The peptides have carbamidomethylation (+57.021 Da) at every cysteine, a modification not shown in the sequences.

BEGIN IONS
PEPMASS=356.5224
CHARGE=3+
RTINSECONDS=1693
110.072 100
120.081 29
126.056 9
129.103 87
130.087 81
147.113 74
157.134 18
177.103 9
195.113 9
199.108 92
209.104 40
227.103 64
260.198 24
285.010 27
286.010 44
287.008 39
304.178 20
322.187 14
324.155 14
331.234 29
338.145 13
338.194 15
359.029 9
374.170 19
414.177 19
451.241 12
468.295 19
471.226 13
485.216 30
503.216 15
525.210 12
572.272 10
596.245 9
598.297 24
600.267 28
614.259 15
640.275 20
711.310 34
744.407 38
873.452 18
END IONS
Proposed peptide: PPEFEHAIK (confidence 99%)
Calculated monoisotopic mass: 1066.5447 Da
Precursor mass error: +0.6 ppm
Bonds covered: 7 of 8
Protein match: T-complex protein 11-like protein 2 (TCP11L2, Q8N4U5)
Protein's organism: Homo sapiens
Observed mass: 1066.545 Da
Stretches of unproven order: none
Peak annotations:
110.072 imm. H
120.081 imm. F
129.103 y(1)-H2O
130.087 y(1)-NH3
147.113 y(1)
177.103 b(2)-H2O
195.113 b(2)
199.108 internal PE-CO
209.104 internal HA
227.103 internal PE
260.198 y(2)
322.187 internal HAI
324.155 b(3)
331.234 y(3)
338.145 internal EHA
374.170 internal PEF
414.177 internal FEH
468.295 y(4)
471.226 b(4)
485.216 internal FEHA
503.216 internal PEFE
572.272 a(5)
600.267 b(5)
640.275 internal PEFEH
711.310 internal PEFEHA
744.407 y(6)
873.452 y(7)

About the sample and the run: Biological source: Homo sapiens. Peptide fragmentation: HCD.